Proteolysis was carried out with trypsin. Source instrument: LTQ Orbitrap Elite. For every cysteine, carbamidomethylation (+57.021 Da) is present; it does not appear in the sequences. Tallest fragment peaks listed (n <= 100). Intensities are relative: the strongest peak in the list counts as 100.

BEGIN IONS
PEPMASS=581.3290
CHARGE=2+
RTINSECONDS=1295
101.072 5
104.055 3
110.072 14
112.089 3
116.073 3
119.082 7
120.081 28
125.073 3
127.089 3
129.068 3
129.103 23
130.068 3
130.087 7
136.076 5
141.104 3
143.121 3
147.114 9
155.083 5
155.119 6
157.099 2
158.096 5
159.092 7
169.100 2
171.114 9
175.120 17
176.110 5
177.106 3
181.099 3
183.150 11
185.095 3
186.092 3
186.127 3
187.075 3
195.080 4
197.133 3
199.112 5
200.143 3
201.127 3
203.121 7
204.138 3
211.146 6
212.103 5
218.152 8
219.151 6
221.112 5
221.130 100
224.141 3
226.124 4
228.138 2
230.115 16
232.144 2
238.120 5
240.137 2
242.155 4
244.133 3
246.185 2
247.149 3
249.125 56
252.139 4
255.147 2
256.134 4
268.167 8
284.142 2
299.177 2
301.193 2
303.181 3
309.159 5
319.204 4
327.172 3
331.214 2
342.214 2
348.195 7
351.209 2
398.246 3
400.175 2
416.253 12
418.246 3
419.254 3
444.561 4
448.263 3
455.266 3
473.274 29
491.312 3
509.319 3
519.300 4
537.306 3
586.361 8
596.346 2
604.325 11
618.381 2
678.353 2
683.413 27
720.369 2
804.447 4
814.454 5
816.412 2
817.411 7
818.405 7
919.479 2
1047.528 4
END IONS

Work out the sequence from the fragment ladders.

Precursor at m/z 581.3290 and 2+, hence neutral mass 1160.643 Da.

y series (read from the C-terminus; start 19.018, water plus a proton):
y1 147.114: +128.096 = K
y2 218.152: +71.038 = A
y3 319.204: +101.052 = T
y4 416.253: +97.049 = P
y5 473.274: +57.021 = G
y6 586.361: +113.087 = L/I
y7 683.413: +97.052 = P
y8 814.454: +131.041 = M
Remainder from the last y ion to MH+: 347.20 = a gap that this step does not resolve

b ladder from the N-terminus, baseline proton = 1.007:
b2 249.125: +248.118 = tentatively F + T, order unknown
b3 348.195: +99.070 = V

Putting the steps together: (248.118 Da)VMPLGPTAK. This is not a full sequence. Each L may be isoleucine.

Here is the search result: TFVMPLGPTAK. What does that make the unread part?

248.118: TF, 248.116 by calculation
The whole peptide comes to 1160.626 Da, against 1160.643 measured.

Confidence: 99%
Fragment matches: a2 221.130 | b2 249.125 | y5 473.274 | F immonium 120.081 | y7 683.413 | y1-H2O 129.103 | y4 416.253 | int PL-CO 183.150 | y1 147.114 | int LG 171.114 | y6 586.361 | int PLG 268.167 | y2 218.152 | b3 348.195 | y1-NH3 130.087 | int PL 211.146 | y8 814.454 | int GP 155.083 | y3 319.204 | y9-H2O++ 448.263 | y4-H2O 398.246 | M immonium 104.055 | y2-NH3 201.127 | y5-H2O 455.266 | int LG-CO 143.121 | int GP-CO 127.089 | int PLGPTA 537.306 | y5-H2O++ 228.138 | y3-H2O 301.193 | y7++ 342.214